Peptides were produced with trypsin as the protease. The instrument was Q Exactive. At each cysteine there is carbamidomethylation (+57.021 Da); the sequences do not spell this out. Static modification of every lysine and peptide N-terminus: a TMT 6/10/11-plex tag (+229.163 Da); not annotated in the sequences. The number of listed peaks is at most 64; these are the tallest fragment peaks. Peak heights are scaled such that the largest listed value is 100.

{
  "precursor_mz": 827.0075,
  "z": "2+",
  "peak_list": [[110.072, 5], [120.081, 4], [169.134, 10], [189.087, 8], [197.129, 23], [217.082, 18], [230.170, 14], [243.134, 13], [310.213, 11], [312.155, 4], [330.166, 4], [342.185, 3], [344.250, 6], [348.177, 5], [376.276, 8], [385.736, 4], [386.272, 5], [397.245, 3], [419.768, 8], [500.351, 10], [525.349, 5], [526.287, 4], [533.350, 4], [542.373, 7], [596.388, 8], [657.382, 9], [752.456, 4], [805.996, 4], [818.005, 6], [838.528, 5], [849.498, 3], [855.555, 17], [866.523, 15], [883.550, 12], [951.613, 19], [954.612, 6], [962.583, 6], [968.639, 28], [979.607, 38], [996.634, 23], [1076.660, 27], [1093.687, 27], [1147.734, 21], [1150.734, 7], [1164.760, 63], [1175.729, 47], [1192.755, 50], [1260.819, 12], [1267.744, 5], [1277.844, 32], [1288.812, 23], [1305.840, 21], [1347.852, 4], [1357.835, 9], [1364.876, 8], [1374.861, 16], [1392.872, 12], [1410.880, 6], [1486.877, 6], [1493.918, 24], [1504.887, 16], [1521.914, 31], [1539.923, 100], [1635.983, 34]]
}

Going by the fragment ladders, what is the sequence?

With m/z 827.0075 and charge 2+, the precursor has a neutral mass of 1652.000 Da.

The y ions, taken from the C-terminus, build up from water plus a proton (19.018):
y? 348.177: +329.159 = a gap (residues unknown)
y? 657.382: +309.205 = a gap (residues unknown)
y? 1267.744: +610.362 = a gap (residues unknown)
Remaining mass between the last y ion and MH+: 385.26 = R with the terminal +229.16

b ladder as read from the N-terminus, with a proton (1.007) as the base:
b1 386.272: +385.265 = R with the terminal +229.16
b2 542.373: +156.101 = R
b? 883.550: +341.177 = a gap (residues unknown)
b? 996.634: +113.084 = L/I
b? 1093.687: +97.053 = P
b? 1192.755: +99.068 = V
b? 1305.840: +113.085 = L/I
b? 1392.872: +87.032 = S
b? 1521.914: +129.042 = E
Beyond the last b ion, up to the whole peptide (MH+, less water): 113.08 = L/I

From these steps alone: RR[341.177]LPVLSEL. L is written for L/I.

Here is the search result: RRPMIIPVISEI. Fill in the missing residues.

PMI accounts for the 341.177 gap (calc. 341.177).
Peptide mass: 1652.001 Da (calculated).

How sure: firm, 99%
Matched peaks:
- int. PV-CO, 169.134
- int. SE-CO, 189.087
- int. PV, 197.129
- int. SE, 217.082
- tag ion, 230.170
- y2-H2O, 243.134
- int. IPV, 310.213
- y3-H2O, 330.166
- int. PMI, 342.185
- y3, 348.177
- b1, 386.272
- int. PVIS, 397.245
- b2-NH3, 525.349
- int. PVISE, 526.287
- b2, 542.373
- y6, 657.382
- b4-H2O, 752.456
- p-H2O^2, 818.005
- a5, 855.555
- b5-NH3, 866.523
- b5, 883.550
- a6, 968.639
- b6-NH3, 979.607
- b6, 996.634
- b7-NH3, 1076.660
- b7, 1093.687
- a8, 1164.760
- b8-NH3, 1175.729
- b8, 1192.755
- y11, 1267.744
- a9, 1277.844
- b9-NH3, 1288.812
- b9, 1305.840
- a10, 1364.876
- b10-H2O, 1374.861
- b10, 1392.872
- a11, 1493.918
- b11-NH3, 1504.887
- b11, 1521.914